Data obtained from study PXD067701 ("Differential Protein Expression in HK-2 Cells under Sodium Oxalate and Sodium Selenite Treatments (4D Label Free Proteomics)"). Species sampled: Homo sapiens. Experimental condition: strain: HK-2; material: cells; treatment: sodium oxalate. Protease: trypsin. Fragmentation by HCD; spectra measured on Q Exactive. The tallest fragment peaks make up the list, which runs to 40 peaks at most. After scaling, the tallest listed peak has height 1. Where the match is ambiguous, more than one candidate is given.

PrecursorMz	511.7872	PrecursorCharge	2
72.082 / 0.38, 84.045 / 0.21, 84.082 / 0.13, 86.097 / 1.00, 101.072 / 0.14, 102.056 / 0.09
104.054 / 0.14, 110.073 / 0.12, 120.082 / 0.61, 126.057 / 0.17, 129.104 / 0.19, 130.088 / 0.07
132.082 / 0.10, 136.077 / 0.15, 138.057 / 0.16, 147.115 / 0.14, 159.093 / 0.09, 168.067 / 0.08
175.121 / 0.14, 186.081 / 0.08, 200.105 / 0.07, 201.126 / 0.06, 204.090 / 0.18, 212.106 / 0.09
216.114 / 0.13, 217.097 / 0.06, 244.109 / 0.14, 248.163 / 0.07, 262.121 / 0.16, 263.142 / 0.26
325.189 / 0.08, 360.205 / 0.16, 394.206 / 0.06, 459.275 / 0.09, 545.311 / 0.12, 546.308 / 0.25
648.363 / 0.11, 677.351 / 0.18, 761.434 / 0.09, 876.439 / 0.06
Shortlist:
- FNLGTIETK - 0.70
Observed mass: 1021.560 Da
Peaks accounted for:
- immonium E-H2O, 84.045
- immonium K-NH3, 84.082
- immonium L/I, 86.097
- immonium E, 102.056
- immonium F, 120.082
- y1-H2O, 129.104
- y1-NH3, 130.088
- y1, 147.115
- b2-H2O, 244.109
- y2, 248.163
- b2, 262.121
- y6, 648.363